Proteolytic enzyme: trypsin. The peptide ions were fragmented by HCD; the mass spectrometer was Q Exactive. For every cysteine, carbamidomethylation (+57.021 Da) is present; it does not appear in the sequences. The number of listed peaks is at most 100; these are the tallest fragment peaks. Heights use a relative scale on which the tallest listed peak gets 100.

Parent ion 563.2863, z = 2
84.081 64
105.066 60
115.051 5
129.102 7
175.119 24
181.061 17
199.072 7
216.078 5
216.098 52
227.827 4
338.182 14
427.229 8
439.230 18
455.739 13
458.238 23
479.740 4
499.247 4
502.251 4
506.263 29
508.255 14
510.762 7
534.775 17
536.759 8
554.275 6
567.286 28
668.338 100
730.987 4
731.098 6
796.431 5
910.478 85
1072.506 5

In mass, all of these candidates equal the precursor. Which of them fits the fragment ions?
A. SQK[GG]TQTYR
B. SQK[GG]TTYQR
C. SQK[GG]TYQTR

Selected: A, SQK[GG]TQTYR. b and y ion matches: 9 for A, 7 for B and 7 for C.

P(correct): 99%
Fragment matches: y1 175.119; b2-NH3 199.072; b2 216.098; y2 338.182; y3 439.230; y6^2 455.739; b3 458.238; y7-H2O^2 510.762; precursor-H2O^2 554.275; y4 567.286; y5 668.338; y6 910.478